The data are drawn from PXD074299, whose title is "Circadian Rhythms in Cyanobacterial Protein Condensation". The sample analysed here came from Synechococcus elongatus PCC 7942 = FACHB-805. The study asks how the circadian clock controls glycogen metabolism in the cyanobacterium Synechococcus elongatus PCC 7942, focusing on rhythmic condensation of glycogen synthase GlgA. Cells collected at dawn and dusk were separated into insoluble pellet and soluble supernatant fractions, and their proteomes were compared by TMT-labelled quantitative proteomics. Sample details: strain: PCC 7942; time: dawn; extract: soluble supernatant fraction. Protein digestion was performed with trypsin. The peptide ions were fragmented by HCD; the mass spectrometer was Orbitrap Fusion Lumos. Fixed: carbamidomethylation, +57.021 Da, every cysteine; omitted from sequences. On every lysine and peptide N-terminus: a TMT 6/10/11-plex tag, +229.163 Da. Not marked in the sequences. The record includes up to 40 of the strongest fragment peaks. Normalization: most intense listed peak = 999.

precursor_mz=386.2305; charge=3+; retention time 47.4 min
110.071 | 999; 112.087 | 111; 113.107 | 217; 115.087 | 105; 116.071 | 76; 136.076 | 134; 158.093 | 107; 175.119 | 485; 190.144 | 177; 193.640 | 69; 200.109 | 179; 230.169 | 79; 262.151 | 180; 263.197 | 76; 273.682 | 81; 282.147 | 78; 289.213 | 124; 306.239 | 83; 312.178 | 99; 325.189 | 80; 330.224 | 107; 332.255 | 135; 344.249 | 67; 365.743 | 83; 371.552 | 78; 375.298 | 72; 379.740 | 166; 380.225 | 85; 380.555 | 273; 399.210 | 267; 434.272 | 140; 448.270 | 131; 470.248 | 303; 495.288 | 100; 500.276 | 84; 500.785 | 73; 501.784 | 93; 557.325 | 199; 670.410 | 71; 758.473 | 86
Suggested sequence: RTSLAHSR
Match confidence: 99%
PTMs: only the fixed ones
Monoisotopic mass: 1155.6675 Da
Error: +1.8 ppm
Protein: ATP-dependent Clp protease proteolytic subunit 1 (clpP1, P54415)
Observed mass: 1155.670 Da
Residues the ladder does not order: T2-L4
Peak annotations: 175.12 y(1), 262.15 y(2), 399.21 y(3), 200.11 y(3)²⁺, 470.25 y(4), 193.64 b(1)²⁺, 758.47 b(5), 379.74 b(5)²⁺, 448.27 b(6)²⁺, 158.09 y(1)-NH3, 557.33 b(3)-NH3, 670.41 b(4)-NH3, 380.23 p-H2O³⁺, 380.56 p-NH3³⁺, 110.07 imm(H), 112.09 imm(R-NH3), 230.17 whole tag